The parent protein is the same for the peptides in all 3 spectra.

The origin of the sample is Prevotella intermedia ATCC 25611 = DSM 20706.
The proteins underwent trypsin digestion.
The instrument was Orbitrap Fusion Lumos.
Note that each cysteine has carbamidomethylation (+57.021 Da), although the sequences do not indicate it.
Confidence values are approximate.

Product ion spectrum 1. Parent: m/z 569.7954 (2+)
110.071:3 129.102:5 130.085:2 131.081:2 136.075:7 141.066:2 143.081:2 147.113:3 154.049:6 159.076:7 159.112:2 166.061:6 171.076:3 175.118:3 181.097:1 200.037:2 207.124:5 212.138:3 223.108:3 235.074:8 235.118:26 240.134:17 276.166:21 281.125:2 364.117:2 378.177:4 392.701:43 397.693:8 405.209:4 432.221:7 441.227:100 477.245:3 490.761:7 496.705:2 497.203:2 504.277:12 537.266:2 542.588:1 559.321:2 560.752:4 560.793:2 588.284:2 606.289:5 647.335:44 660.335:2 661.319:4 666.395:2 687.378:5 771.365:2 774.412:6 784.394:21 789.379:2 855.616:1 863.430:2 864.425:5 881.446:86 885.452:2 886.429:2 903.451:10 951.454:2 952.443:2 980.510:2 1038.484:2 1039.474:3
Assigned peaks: 175.118 = y1 +R; 276.166 = y2 +T; 405.209 = y3 +E; 504.277 = y4 +V; 647.335 = y5 +E[Methyl]; 784.394 = y6 +H; 392.701 = y6++; 881.446 = y7 +P; 441.227 = y7++; 980.510 = y8 +V; 490.761 = y8++; 159.076 = b2 +GT; 863.430 = b8; 432.221 = b8++; 864.425 = y7-NH3; 141.066 = b2-H2O; 240.134 = b3-H2O; 131.081 = a2; 560.793 = prec-H2O++; 207.124 = internal PH-CO; 235.118 = internal PH; 281.125 = internal HE[Methyl]; 378.177 = internal PHE[Methyl]; 477.245 = internal VPHE[Methyl]; 606.289 = internal PHE[Methyl]VE; 110.071 = Imm-H
Best hit: GTVPHE[Methyl]VETR (probable, 90%)

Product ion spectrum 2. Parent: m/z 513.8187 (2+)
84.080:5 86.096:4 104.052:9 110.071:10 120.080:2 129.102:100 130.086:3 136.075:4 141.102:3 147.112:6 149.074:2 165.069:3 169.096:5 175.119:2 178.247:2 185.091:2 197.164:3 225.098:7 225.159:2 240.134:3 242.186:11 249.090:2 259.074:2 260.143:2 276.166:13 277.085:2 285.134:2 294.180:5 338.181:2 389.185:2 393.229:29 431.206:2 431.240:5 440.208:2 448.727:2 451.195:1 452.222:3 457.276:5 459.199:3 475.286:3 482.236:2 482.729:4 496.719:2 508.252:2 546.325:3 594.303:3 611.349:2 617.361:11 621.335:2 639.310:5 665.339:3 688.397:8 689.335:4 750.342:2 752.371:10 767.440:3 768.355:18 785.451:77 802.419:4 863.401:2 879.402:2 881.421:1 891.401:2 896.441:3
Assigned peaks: 147.112 = y1 +K; 475.286 = y5; 546.325 = y6 +A; 617.361 = y7 +A; 688.397 = y8 +A; 785.451 = y9 +P; 393.229 = y9++; 457.276 = y10++ +K; 242.186 = b2 +LK; 767.440 = b9; 129.102 = y1-H2O; 130.086 = y1-NH3; 225.159 = b2-NH3; 240.134 = internal PAA; 84.080 = Imm-K-NH3; 86.096 = Imm-L/I
Best hit: LKPAAAGTGLK (secure, 99%)

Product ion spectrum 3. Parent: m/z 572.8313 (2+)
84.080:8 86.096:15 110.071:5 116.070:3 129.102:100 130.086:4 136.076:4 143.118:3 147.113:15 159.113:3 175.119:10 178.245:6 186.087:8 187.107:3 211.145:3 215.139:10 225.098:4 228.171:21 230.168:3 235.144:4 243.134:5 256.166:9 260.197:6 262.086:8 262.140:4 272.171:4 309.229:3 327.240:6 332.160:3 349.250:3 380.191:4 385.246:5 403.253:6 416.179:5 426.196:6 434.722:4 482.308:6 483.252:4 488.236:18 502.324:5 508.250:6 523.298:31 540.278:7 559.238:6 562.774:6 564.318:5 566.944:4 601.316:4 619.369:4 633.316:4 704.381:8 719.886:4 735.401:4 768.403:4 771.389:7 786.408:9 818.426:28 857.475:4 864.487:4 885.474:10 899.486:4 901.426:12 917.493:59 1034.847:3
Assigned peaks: 147.113 = y1 +K; 260.197 = y2 +L; 403.253 = y3 +E[Methyl]; 502.324 = y4 +V; 704.381 = y6 +SD; 818.426 = y7 +N; 917.493 = y8 +V; 523.298 = y9++ +K; 228.171 = b2 +VK; 327.240 = b3 +V; 885.474 = b8; 129.102 = y1-H2O; 130.086 = y1-NH3; 385.246 = y3-H2O; 899.486 = y8-H2O; 211.145 = b2-NH3; 309.229 = b3-H2O; 434.722 = b8-NH3++; 857.475 = a8; 564.318 = prec-NH3++; 215.139 = internal VE[Methyl]-CO; 243.134 = internal VE[Methyl]; 416.179 = internal VNSD; 84.080 = Imm-K-NH3; 86.096 = Imm-L/I
Best hit: VKVNSDVE[Methyl]LK (probable, 90%)

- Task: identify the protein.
  Small ribosomal subunit protein uS5 (rpsE, A0A1P8JJQ5).

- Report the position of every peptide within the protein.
  VKVNSDVELK (6-15), GTVPHEVETR (82-91), LKPAAAGTGLK (99-109).

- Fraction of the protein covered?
  They cover 31 of 170 residues (18%).